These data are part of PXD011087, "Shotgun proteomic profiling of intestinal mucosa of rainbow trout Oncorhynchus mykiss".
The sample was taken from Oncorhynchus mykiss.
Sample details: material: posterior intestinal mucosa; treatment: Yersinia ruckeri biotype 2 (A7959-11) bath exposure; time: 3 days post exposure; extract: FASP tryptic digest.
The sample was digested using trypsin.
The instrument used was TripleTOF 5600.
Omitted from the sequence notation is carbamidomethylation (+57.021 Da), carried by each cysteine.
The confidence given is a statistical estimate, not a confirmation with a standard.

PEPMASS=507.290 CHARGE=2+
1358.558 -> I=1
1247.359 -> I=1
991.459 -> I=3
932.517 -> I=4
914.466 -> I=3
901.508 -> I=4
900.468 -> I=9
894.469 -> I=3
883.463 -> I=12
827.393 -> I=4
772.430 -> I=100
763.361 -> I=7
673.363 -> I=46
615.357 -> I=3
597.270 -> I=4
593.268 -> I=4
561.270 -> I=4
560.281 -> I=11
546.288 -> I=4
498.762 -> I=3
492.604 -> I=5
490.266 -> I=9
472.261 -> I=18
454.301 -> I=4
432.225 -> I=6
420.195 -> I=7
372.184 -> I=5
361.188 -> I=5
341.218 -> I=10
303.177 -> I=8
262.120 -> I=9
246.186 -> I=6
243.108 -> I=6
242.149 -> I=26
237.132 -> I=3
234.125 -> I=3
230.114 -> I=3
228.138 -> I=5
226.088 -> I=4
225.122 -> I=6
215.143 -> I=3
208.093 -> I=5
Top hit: IQVLQEQR [almost certain]
Mods: none
Calculated mass: 1012.5665 Da
Matched intensity: 60%
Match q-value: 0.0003
Residues the ladder does not order: I1-Q2, Q7-R8
Fragment assignments:
m/z 225.12: b2-NH3
m/z 242.15: b2
m/z 303.18: y2
m/z 341.22: b3
m/z 432.23: y3
m/z 454.30: b4
m/z 560.28: y4
m/z 673.36: y5
m/z 772.43: y6
m/z 883.46: y7-NH3